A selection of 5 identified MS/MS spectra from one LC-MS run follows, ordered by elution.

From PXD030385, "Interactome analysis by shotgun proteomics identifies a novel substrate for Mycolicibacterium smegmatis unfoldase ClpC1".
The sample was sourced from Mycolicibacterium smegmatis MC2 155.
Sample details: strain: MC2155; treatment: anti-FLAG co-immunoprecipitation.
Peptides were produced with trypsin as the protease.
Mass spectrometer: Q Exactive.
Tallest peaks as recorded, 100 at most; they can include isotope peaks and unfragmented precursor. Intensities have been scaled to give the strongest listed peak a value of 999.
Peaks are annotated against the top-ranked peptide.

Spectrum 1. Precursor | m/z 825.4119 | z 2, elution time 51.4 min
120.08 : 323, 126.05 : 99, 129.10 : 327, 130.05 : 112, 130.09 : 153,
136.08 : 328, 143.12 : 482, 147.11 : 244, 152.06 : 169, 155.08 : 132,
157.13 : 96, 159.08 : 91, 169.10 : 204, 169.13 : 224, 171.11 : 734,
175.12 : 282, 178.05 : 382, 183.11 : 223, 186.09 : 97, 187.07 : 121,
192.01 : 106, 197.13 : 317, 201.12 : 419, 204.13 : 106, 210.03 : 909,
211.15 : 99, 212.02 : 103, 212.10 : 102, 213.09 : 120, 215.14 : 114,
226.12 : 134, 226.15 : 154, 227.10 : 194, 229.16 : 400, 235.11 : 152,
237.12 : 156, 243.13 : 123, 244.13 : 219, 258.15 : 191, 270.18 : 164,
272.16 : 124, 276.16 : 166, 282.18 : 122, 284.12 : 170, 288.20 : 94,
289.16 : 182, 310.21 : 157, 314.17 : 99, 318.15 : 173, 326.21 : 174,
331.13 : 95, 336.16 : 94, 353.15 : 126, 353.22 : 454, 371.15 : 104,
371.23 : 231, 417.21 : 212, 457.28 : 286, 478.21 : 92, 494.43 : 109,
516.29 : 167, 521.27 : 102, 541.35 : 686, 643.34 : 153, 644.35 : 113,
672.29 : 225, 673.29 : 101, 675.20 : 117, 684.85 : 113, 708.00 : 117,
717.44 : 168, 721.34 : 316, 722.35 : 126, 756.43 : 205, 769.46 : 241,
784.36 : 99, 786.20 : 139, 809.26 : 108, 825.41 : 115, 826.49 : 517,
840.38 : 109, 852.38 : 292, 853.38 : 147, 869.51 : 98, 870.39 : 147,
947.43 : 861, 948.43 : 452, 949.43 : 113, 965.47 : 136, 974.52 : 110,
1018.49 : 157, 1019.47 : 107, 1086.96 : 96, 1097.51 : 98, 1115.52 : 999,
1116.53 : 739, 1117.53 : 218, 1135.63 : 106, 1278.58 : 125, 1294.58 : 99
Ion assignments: 129.10 (y1-H2O+), 130.09 (y1-NH3+), 136.08 (immonium Y), 143.12 (a2+), 147.11 (y1+), 171.11 (b2+), 226.12 (int. GSV-H2O), 244.13 (int. GSV), 258.15 (y2-H2O+), 270.18 (b3+), 276.16 (y2+), 284.12 (int. PEG), 353.22 (b4-H2O+), 371.15 (int. PEGS), 371.23 (b4+), 478.21 (y4+), 516.29 (b5-H2O+), 721.34 (y7+), 722.35 (y7+ iso1), 947.43 (y9+), 948.43 (y9+ iso1), 1097.51 (y11-H2O+), 1115.52 (y11+), 1116.53 (y11+ iso1), 1117.53 (y11+ iso2), 1278.58 (y12+)
Likeliest peptide: AVVTYPAPEGSVSDEK as its M+1 isotope
Confidence in the match: 99%
Theoretical neutral mass: 1647.7992 Da; Stretches of unproven order: A1-V2, P6-A7, P8-E9, G10-V12, S13-D14

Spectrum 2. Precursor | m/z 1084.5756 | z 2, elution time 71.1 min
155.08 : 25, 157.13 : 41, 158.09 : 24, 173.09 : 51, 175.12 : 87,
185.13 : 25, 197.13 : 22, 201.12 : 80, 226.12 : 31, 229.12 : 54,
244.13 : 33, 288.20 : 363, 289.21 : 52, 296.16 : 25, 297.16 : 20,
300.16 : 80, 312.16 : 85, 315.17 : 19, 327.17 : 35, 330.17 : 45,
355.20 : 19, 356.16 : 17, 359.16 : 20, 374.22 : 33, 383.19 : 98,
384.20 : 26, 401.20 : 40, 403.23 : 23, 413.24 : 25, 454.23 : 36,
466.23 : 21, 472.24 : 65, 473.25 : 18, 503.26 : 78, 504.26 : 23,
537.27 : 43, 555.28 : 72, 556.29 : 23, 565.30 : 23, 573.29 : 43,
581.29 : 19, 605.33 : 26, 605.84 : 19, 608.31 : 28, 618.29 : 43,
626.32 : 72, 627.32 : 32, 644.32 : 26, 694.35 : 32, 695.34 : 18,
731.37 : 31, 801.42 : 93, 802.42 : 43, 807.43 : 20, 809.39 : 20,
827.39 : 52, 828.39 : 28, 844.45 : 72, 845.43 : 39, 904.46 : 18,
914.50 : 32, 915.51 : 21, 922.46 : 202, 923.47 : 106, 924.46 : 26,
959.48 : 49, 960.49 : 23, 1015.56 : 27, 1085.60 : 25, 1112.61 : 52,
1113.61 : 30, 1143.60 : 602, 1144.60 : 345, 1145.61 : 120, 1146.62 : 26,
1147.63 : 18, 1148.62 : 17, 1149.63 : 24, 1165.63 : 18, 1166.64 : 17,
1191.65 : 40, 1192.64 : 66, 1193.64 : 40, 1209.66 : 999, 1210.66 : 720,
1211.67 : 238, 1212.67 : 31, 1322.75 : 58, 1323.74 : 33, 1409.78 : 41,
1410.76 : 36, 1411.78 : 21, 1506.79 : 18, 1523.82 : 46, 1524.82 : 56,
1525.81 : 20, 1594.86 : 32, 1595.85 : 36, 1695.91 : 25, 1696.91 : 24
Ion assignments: 155.08 (int. TA-H2O), 158.09 (y1-NH3+), 173.09 (int. TA), 175.12 (y1+), 201.12 (a2+), 226.12 (int. TAA-H2O), 229.12 (b2+), 244.13 (int. TAA), 288.20 (y2+), 289.21 (y2+ iso1), 296.16 (int. PPT), 297.16 (int. NSI-H2O), 312.16 (b3-H2O+), 315.17 (int. NSI), 330.17 (b3+), 383.19 (b4-H2O+), 384.20 (b4-H2O+ iso1), 401.20 (b4+), 403.23 (y3+), 454.23 (b5-H2O+), 472.24 (b5+), 473.25 (b5+ iso1), 555.28 (b6-H2O+), 556.29 (b6-H2O+ iso1), 573.29 (b6+), 605.33 (y12++), 605.84 (y12++ iso1), 626.32 (b7-H2O+), 627.32 (b7-H2O+ iso1), 644.32 (b7+), 801.42 (y8+), 802.42 (y8+ iso1), 827.39 (b9-H2O+), 828.39 (b9-H2O+ iso1), 914.50 (y9+), 915.51 (y9+ iso1), 1015.56 (y10+), 1112.61 (y11+), 1113.61 (y11+ iso1), 1191.65 (y12-H2O+), 1192.64 (y12-NH3+), 1193.64 (y12-NH3+ iso1), 1209.66 (y12+), 1210.66 (y12+ iso1), 1211.67 (y12+ iso2), 1212.67 (y12+ iso3), 1322.75 (y13+), 1323.74 (y13+ iso1), 1409.78 (y14+), 1506.79 (y15-NH3+), 1523.82 (y15+), 1524.82 (y15+ iso1), 1525.81 (y15+ iso2), 1594.86 (y16+), 1695.91 (y17+), 1696.91 (y17+ iso1)
Likeliest peptide: DLTAATANSIPPTIGGGNIDIR as its M+1 isotope
Confidence in the match: 99%
Theoretical neutral mass: 2166.1281 Da; Stretches of unproven order: D1-L2, G15-I19

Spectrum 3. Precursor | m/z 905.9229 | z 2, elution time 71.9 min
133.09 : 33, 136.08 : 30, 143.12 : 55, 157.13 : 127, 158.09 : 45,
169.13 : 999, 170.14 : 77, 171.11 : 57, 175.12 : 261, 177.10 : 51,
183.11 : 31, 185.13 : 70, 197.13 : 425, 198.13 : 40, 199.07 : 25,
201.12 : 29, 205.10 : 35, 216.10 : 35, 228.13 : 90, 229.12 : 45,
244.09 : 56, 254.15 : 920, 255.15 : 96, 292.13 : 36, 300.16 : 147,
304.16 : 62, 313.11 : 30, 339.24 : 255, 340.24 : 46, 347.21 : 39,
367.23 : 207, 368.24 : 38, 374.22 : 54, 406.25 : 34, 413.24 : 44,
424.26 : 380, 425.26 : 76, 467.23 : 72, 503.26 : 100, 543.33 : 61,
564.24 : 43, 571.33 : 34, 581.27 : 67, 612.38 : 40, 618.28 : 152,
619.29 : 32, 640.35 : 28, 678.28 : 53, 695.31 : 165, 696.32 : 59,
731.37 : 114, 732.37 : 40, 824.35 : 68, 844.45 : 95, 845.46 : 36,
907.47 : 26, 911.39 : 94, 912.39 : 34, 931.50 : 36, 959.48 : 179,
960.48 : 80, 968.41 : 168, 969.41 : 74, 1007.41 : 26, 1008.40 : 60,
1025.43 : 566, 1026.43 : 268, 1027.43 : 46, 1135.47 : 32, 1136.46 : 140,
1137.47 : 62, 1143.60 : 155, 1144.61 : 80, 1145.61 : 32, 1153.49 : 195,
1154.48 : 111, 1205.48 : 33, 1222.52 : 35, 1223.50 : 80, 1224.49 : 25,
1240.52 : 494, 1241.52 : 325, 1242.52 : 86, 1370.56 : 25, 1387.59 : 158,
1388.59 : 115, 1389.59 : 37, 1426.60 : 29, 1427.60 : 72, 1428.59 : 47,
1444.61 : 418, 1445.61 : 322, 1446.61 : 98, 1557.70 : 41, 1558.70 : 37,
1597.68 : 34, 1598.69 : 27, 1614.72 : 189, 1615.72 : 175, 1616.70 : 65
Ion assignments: 136.08 (immonium Y), 143.12 (int. GL-CO), 158.09 (y1-NH3+), 169.13 (a2+), 170.14 (a2+ iso1), 171.11 (int. GL), 175.12 (y1+), 177.10 (int. GF-CO), 197.13 (b2+), 198.13 (b2+ iso1), 205.10 (int. GF), 216.10 (int. SQ), 228.13 (int. GLG), 244.09 (int. EN), 254.15 (b3+), 255.15 (b3+ iso1), 292.13 (int. GFS), 304.16 (y2+), 339.24 (a4+), 340.24 (a4+ iso1), 367.23 (b4+), 368.24 (b4+ iso1), 406.25 (b5-H2O+), 424.26 (b5+), 425.26 (b5+ iso1), 467.23 (y3+), 543.33 (a6+), 564.24 (y4-NH3+), 571.33 (b6+), 581.27 (y4+), 640.35 (b7-H2O+), 678.28 (y5-NH3+), 695.31 (y5+), 696.32 (y5+ iso1), 824.35 (y6+), 911.39 (y7+), 912.39 (y7+ iso1), 968.41 (y8+), 969.41 (y8+ iso1), 1007.41 (y9-H2O+), 1008.40 (y9-NH3+), 1025.43 (y9+), 1026.43 (y9+ iso1), 1027.43 (y9+ iso2), 1135.47 (y10-H2O+), 1136.46 (y10-NH3+), 1137.47 (y10-NH3+ iso1), 1153.49 (y10+), 1154.48 (y10+ iso1), 1222.52 (y11-H2O+), 1223.50 (y11-NH3+), 1240.52 (y11+), 1241.52 (y11+ iso1), 1242.52 (y11+ iso2), 1370.56 (y12-NH3+), 1387.59 (y12+), 1388.59 (y12+ iso1), 1389.59 (y12+ iso2), 1426.60 (y13-H2O+), 1444.61 (y13+), 1445.61 (y13+ iso1), 1446.61 (y13+ iso2), 1557.70 (y14+), 1558.70 (y14+ iso1), 1597.68 (y15-NH3+), 1598.69 (y15-NH3+ iso1), 1614.72 (y15+), 1615.72 (y15+ iso1)
Likeliest peptide: (+26.02)-AVGLGFSQGGSENNYER
Confidence in the match: 90%
Theoretical neutral mass: 1809.8282 Da; Stretches of unproven order: A1-V2

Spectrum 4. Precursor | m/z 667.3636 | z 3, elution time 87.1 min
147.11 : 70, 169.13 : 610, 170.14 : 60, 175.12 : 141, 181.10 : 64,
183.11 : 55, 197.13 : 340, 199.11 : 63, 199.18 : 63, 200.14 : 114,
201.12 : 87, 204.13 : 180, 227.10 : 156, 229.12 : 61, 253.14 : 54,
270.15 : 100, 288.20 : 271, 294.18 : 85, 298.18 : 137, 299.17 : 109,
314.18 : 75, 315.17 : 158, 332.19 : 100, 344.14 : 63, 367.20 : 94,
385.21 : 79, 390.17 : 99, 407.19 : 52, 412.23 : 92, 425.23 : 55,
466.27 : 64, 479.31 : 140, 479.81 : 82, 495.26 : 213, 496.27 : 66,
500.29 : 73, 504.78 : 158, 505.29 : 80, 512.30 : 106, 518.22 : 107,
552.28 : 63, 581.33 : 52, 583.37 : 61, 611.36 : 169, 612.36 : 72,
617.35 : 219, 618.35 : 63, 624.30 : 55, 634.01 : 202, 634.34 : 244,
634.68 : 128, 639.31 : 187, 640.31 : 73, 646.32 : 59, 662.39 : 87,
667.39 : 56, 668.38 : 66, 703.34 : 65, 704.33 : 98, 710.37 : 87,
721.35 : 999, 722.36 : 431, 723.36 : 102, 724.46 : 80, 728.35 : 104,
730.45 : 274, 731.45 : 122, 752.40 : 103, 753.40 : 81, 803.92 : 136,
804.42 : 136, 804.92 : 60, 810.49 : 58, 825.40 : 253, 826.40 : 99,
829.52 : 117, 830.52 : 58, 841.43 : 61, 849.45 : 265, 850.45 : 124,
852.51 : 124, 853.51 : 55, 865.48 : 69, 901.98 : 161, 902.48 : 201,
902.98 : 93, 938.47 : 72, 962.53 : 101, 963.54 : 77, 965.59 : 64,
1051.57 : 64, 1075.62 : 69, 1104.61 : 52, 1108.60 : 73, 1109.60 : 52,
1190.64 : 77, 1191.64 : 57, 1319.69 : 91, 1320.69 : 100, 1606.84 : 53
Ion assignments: 147.11 (y1+), 169.13 (a2+), 170.14 (a2+ iso1), 197.13 (b2+), 204.13 (y2+), 294.18 (b3+), 298.18 (int. PVT), 314.18 (y3-H2O+), 315.17 (y3-NH3+), 332.19 (y3+), 344.14 (int. VED), 385.21 (int. PVTS), 390.17 (int. PEY), 425.23 (y7++), 495.26 (y4+), 581.33 (b6+), 624.30 (y5+), 634.01 (y17+++), 634.34 (y17+++ iso1), 634.68 (y17+++ iso2), 662.39 (b7-H2O+), 703.34 (y6-H2O+), 704.33 (y6-NH3+), 721.35 (y6+), 722.36 (y6+ iso1), 723.36 (y6+ iso2), 803.92 (y14++), 804.42 (y14++ iso1), 804.92 (y14++ iso2), 849.45 (y7+), 850.45 (y7+ iso1), 901.98 (y16++), 902.48 (y16++ iso1), 902.98 (y16++ iso2), 962.53 (y8+), 963.54 (y8+ iso1), 1075.62 (y9+), 1190.64 (y10+), 1319.69 (y11+), 1320.69 (y11+ iso1), 1606.84 (y14+)
Likeliest peptide: VPPVTSVEDLLKPEYQGK as its M+1 isotope
Confidence in the match: 99%
Theoretical neutral mass: 1998.0674 Da; Stretches of unproven order: T5-S6

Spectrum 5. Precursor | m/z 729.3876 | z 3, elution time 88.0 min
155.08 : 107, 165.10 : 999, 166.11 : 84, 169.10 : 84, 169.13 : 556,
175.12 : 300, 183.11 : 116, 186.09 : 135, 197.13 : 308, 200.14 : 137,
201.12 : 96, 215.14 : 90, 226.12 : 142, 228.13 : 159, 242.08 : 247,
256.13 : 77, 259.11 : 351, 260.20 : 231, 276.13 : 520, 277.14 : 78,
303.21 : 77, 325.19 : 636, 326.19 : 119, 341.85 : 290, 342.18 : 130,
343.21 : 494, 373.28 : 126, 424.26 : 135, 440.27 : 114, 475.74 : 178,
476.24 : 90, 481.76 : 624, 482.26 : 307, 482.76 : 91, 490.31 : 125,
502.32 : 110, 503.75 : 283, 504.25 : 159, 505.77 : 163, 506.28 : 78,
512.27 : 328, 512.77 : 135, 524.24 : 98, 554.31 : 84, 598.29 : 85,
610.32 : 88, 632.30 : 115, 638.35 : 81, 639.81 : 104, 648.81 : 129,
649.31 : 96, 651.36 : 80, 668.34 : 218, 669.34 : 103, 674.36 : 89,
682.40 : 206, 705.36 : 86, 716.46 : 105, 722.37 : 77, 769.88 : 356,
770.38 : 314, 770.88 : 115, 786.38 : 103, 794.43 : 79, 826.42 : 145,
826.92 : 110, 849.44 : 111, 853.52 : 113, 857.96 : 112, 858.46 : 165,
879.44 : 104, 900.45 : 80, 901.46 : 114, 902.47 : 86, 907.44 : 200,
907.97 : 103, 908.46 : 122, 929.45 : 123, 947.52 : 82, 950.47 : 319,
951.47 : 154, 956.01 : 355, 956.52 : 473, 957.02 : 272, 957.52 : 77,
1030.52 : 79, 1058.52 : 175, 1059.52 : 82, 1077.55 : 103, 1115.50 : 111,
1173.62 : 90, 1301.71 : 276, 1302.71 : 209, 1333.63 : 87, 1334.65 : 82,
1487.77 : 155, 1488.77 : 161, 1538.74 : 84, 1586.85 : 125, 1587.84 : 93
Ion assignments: 259.11 (b2-NH3+), 260.20 (y2+), 276.13 (b2+), 277.14 (b2+ iso1), 325.19 (int. QPV), 326.19 (int. QPV iso1), 373.28 (y3+), 424.26 (int. PVQV), 502.32 (y4+), 610.32 (int. PVQVGE), 651.36 (y11++), 716.46 (y6+), 786.38 (b14++), 849.44 (y15-NH3++), 853.52 (y7+), 857.96 (y15++), 858.46 (y15++ iso1), 907.44 (b16++), 947.52 (y17-NH3++), 956.01 (y17++), 956.52 (y17++ iso1), 957.02 (y17++ iso2), 957.52 (y17++ iso3), 1301.71 (y11+), 1302.71 (y11+ iso1), 1333.63 (b12+), 1334.65 (b12+ iso1), 1487.77 (y13+), 1488.77 (y13+ iso1), 1586.85 (y14+)
Likeliest peptide: FQPVQVGEPTVEHTIEILK with a sodium ion in place of a proton (+21.982 Da); the site is not settled
Confidence in the match: 90%